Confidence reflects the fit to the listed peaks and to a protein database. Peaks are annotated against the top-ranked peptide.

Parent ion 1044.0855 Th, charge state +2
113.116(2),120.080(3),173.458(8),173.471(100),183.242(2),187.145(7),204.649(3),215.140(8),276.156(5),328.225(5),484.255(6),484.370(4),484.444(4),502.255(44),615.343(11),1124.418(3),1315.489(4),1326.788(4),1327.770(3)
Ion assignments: 276.156 = y2 +EK, 502.255 = y4 +PE, 615.343 = y5 +I, 215.140 = b2 +TL, 328.225 = b3 +L, 187.145 = a2, 120.080 = imm. F
Candidate peptides: {"TLLSFAQGDVITLLIPEEK": 0.90}
Modifications: none
Elemental formula: C96H159N21O30
Calculated monoisotopic mass: 2086.1562 Da
Error: +0.1 ppm
Matched intensity: 37%
Bonds covered: 5 of 18
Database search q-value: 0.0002
From protein: BAR/IMD domain-containing adapter protein 2-like 1 (BAIAP2L1, Q9UHR4)
Position in protein: 357-375
Protein's organism: Homo sapiens
Observed mass: 2086.156 Da
Residues the ladder does not order: T1-L2, S4-L14, P16-E17, E18-K19

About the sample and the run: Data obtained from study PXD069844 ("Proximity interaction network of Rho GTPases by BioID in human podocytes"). The sample was taken from Homo sapiens. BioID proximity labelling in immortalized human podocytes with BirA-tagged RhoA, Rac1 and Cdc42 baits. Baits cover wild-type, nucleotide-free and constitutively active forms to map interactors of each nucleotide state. Sample conditions: material: immortalized podocytes, streptavidin pulldown; treatment: BioID bait Rac1; genotype: wild type. For digestion, trypsin was used. The instrument in this experiment was Orbitrap Fusion.